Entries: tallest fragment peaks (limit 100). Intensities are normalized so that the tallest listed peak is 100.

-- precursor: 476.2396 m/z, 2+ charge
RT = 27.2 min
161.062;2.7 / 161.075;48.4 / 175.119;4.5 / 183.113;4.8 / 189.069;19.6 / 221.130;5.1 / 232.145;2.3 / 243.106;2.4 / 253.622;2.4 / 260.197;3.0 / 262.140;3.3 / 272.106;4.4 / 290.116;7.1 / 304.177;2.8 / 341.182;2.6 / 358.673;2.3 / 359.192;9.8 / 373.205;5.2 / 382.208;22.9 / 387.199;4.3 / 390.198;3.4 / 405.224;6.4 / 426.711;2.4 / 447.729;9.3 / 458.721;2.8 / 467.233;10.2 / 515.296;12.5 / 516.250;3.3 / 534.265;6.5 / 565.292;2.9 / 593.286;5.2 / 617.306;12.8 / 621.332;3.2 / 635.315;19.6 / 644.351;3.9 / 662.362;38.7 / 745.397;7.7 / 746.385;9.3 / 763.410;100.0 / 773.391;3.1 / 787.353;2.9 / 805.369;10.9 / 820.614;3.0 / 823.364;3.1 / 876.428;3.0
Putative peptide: GMTFRPDK
P(correct): 99%
Other contenders: none found
Monoisotopic mass: 950.4644 Da
Precursor error: +0.3 ppm
Intensity explained: 78%
Cleavages seen: 7 of 7
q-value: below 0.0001
Protein: Protease I (pfpI, O66869)
Location: 46-53
Organism: Aquifex aeolicus
Measured neutral mass: 950.465 Da
Residues whose order the peaks leave open: none
Peak annotations:
| m/z | ion |
|---|---|
| 161.075 | a2 |
| 189.069 | b2 |
| 262.140 | y2 |
| 272.106 | b3-18 |
| 290.116 | b3 |
| 304.177 | FR internal |
| 341.182 | y3-18 |
| 359.192 | y3 |
| 373.205 | y6-18(2+) |
| 382.208 | y6(2+) |
| 405.224 | TFR internal |
| 447.729 | y7(2+) |
| 467.233 | prec-18(2+) |
| 515.296 | y4 |
| 565.292 | a5 |
| 593.286 | b5 |
| 644.351 | y5-18 |
| 662.362 | y5 |
| 745.397 | y6-18 |
| 746.385 | y6-17 |
| 763.410 | y6 |
| 787.353 | b7-18 |
| 805.369 | b7 |

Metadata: Origin (species): Aquifex aeolicus. The sample: strain: VF5; material: cells; medium: SME mineral medium with thiosulfate under H2/CO2; time: late exponential phase; extract: total protein extract (5% SDS), S-Trap digestion. The protease here was trypsin. Instrument and fragmentation method: Q Exactive, HCD.